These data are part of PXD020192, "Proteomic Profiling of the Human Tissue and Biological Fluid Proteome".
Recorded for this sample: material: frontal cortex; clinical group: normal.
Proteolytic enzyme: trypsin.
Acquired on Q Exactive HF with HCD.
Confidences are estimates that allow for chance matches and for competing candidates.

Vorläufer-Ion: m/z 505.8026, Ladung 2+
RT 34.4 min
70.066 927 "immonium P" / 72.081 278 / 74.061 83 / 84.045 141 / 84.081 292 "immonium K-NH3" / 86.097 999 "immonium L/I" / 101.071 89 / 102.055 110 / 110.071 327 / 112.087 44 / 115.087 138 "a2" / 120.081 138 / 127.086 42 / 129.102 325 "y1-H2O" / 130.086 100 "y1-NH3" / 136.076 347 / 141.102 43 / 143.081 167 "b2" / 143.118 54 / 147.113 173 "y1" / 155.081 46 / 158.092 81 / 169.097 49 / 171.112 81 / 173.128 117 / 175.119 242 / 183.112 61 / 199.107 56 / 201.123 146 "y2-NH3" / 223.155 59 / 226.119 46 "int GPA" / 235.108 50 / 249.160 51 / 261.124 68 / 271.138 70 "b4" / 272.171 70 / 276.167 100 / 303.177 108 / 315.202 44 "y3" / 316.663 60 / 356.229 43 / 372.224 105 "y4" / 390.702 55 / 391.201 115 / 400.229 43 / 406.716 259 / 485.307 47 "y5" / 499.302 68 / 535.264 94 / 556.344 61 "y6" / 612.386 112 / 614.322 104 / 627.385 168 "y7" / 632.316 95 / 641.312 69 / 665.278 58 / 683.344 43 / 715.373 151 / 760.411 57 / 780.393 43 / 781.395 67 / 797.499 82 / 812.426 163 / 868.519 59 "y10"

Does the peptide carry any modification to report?
No modification to report.

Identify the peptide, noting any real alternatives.
AAAGIAAIGPAK 0.99

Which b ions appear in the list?
b2 and b4.